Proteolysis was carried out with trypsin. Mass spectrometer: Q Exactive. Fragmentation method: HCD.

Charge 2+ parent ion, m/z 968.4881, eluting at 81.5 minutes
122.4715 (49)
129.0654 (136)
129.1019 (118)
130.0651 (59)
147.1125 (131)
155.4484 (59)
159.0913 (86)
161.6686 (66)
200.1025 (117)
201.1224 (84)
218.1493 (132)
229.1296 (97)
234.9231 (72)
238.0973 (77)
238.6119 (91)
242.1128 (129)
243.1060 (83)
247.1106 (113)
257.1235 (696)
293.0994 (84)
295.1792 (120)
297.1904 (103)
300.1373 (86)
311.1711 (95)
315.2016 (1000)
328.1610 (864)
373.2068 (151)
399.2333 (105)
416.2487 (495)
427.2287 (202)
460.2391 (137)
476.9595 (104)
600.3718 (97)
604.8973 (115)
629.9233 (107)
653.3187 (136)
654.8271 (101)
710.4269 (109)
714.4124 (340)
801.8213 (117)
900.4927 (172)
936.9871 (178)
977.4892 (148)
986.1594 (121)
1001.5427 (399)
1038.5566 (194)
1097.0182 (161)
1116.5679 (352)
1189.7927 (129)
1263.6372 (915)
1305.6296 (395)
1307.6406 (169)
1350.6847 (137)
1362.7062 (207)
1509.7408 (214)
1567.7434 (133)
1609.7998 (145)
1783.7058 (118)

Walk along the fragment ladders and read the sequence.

Taking the precursor at m/z 968.4881 with its charge of 2+, we get a neutral mass of 1934.962 Da.

y ions: C-terminus first, starting mass water plus a proton (19.018):
y1 147.1125: +128.0947 = K
y2 218.1493: +71.0368 = A
y3 315.2016: +97.0523 = P
y4 416.2487: +101.0471 = T
y6 600.3718: +184.1231 = a gap, perhaps A + L/I
y? 714.4124: +114.0406 = a mass that would fit N, or G + G
y? 900.4927: +186.0803 = W
y? 1001.5427: +101.0500 = T
y? 1116.5679: +115.0252 = D
y? 1263.6372: +147.0693 = F
y? 1362.7062: +99.0690 = V
y? 1509.7408: +147.0346 = M(+15.99)
From the last y ion up to MH+: 426.23 = residues left unassigned

Beginning at a proton (1.007), read the b ions from the N-terminus:
b? 129.0654: +128.0581 = a gap, perhaps Q, or A + G
b? 257.1235: +128.0581 = Q
b? 328.1610: +71.0375 = A
b? 427.2287: +99.0677 = V

Putting the steps together: {128.0581}QAVM[Oxidation]VFDTW{114.0406}{184.1231}TPAK. This is not a full sequence.

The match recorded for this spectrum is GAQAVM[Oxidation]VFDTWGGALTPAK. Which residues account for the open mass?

128.0581 Da is GA, whose residues add up to 128.059.
114.0406 Da is GG, whose residues add up to 114.043.
184.1231 Da is AL, whose residues add up to 184.121.
Its calculated mass is 1934.956 Da, and the precursor gives 1934.962.

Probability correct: 99%
Interpreted peaks:
129.0654	b2
129.1019	y1-H2O
147.1125	y1
159.0913	Imm-W
200.1025	int AQ
201.1224	y2-NH3
218.1493	y2
229.1296	a3
247.1106	int VM[Oxidation]
257.1235	b3
297.1904	y3-H2O
315.2016	y3
328.1610	b4
399.2333	a5
416.2487	y4
427.2287	b5
600.3718	y6
714.4124	y8
900.4927	y9
1001.5427	y10
1116.5679	y11
1263.6372	y12
1362.7062	y13
1509.7408	y14